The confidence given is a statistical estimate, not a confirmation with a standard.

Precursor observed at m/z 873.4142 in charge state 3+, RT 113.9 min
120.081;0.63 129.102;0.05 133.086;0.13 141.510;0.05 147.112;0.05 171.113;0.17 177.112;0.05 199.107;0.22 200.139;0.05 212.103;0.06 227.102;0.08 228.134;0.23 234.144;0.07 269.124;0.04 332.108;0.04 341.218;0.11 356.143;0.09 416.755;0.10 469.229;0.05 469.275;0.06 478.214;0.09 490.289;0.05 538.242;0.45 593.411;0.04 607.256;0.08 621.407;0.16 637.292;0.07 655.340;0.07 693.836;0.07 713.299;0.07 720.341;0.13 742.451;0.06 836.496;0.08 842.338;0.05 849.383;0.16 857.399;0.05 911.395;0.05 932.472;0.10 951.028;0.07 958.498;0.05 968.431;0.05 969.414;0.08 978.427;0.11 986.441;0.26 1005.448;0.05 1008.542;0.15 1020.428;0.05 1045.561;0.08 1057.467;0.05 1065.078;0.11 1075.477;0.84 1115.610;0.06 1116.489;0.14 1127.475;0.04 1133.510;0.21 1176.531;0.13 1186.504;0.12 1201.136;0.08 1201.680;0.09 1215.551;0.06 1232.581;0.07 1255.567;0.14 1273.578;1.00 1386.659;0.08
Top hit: LNIQGESDEFVLPTPEELEDESK (prob. 0.99)
PTMs: none; Calculated mass: 2617.2283 Da; Precursor error: -2.9 ppm; Explained intensity: 77%; Cleavages seen: 18 of 22; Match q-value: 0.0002; Protein match: 3'-phosphate/5'-hydroxy nucleic acid ligase (AXG93_93s1330, A0A176WT43); Peptide ends: one end was not made by the enzyme
Ions assigned: imm. F at 120.081 | y1-H2O at 129.102 | y1 at 147.112 | int. PT-CO at 171.113 | int. PT at 199.107 | a2 at 200.139 | int. PE at 227.102 | b2 at 228.134 | y2 at 234.144 | int. ESD at 332.108 | b3 at 341.218 | int. PEE at 356.143 | int. PEEL at 469.229 | b4 at 469.275 | y4 at 478.214 | y9 2+ at 538.242 | y5 at 607.256 | y11 2+ at 637.292 | b6 at 655.340 | y12 2+ at 693.836 | int. PEELED at 713.299 | y6 at 720.341 | y7 at 849.383 | b8 at 857.399 | b9-H2O at 968.431 | b9-NH3 at 969.414 | y8 at 978.427 | b9 at 986.441 | y9-H2O at 1057.467 | y9 at 1075.477 | b10-NH3 at 1116.489 | b10 at 1133.510 | y10 at 1176.531 | b11-NH3 at 1215.551 | b11 at 1232.581 | y11-H2O at 1255.567 | y11 at 1273.578 | y12 at 1386.659

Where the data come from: organism=Marchantia polymorpha. The protein sample was treated with trypsin for digestion. Fragment spectra were generated by HCD and measured on Orbitrap Exploris 480.